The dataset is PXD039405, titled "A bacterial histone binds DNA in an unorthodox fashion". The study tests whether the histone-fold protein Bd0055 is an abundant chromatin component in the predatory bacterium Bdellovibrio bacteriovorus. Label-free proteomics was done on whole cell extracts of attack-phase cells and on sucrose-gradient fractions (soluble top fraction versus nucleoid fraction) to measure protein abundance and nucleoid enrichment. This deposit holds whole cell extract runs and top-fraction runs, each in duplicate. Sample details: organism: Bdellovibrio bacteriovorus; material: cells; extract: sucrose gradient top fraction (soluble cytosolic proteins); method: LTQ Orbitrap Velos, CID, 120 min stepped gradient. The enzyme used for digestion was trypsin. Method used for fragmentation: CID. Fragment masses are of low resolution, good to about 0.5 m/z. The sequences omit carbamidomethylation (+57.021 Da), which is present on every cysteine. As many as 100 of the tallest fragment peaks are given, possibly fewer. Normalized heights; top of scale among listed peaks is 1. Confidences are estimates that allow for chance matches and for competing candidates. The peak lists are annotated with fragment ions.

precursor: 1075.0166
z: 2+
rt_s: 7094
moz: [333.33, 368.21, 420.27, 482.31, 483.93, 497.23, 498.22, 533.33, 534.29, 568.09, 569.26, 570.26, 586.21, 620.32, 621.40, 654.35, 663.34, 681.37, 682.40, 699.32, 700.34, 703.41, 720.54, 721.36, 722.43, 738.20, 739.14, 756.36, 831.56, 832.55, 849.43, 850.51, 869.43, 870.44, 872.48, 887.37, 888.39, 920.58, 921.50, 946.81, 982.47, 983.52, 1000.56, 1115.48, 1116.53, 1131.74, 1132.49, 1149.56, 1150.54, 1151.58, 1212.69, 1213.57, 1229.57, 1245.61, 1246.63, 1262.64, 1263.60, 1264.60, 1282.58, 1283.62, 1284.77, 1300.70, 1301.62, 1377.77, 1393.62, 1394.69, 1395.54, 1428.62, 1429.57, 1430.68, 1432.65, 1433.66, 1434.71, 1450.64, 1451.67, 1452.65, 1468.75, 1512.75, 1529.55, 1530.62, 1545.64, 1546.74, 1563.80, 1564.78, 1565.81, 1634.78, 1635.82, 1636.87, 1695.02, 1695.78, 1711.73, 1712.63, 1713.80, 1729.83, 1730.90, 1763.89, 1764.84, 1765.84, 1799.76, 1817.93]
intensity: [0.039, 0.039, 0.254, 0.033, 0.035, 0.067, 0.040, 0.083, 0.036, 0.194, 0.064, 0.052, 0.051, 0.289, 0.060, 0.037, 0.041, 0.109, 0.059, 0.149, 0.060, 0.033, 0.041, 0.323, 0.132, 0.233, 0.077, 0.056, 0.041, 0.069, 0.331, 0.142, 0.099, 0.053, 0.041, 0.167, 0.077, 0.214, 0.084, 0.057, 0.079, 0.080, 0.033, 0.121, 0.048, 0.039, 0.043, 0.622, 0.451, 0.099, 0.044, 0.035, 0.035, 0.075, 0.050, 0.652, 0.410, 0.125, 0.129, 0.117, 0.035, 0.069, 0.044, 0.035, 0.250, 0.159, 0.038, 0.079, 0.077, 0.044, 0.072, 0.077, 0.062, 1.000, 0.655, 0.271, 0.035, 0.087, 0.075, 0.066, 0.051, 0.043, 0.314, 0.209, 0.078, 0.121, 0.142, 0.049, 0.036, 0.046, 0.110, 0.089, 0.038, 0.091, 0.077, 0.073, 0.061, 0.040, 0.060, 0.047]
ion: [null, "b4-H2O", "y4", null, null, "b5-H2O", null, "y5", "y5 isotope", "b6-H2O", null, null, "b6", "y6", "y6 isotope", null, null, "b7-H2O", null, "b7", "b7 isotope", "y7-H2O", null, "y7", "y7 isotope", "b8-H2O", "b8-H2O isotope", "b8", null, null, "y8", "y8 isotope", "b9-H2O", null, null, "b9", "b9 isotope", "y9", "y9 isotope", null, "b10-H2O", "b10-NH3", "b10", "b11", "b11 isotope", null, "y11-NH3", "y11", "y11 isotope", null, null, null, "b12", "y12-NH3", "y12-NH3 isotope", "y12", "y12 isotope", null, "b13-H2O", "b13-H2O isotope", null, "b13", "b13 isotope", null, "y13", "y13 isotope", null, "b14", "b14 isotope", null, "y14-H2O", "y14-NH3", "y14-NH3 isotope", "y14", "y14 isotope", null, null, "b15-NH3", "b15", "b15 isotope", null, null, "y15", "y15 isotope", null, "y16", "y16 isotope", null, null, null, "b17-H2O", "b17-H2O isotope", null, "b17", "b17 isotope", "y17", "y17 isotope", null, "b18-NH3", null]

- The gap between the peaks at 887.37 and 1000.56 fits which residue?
  The match is leucine or isoleucine (L/I): gap 113.19, residue mass 113.08.

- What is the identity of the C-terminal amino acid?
  R = arginine.

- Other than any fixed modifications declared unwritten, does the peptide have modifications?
  No modification to report.

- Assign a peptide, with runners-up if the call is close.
  EGAQEALGMLDNAQTSISGTR
Chance of being right: 0.99

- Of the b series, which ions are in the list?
  b6, b7, b8, b9, b10, b11, b12, b13, b14, b15 and b17.